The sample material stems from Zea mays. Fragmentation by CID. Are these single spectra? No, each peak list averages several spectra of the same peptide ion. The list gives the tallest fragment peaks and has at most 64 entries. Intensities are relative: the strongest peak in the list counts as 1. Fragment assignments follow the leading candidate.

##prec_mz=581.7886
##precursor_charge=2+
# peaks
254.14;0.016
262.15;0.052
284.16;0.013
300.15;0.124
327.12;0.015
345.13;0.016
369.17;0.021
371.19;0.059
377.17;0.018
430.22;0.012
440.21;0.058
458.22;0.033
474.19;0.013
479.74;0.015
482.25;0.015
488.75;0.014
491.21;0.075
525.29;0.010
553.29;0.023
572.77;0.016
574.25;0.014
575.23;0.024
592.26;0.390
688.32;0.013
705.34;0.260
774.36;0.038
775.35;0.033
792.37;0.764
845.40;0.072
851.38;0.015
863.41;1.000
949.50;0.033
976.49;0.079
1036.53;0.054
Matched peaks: 262.15 y2 +SR; 377.17 y3 +D; 491.21 y4 +N; 592.26 y5 +T; 705.34 y6 +I; 792.37 y7 +S; 863.41 y8 +A; 976.49 y9 +I; 488.75 y9^2; 300.15 b3 +DAI; 371.19 b4 +A; 458.22 b5 +S; 474.19 y4-NH3; 574.25 y5-H2O; 575.23 y5-NH3; 688.32 y6-NH3; 774.36 y7-H2O; 845.40 y8-H2O; 479.74 y9-H2O^2; 440.21 b5-H2O; 553.29 b6-H2O; 430.22 a5; 572.77 p-H2O^2; 775.35 y7-H2O iso1
Hits:
#1 DAIASITNDSR (confidence 99%)
PTMs: none | Matched intensity: 94% | Residues the ladder does not order: D1-A2, S10-R11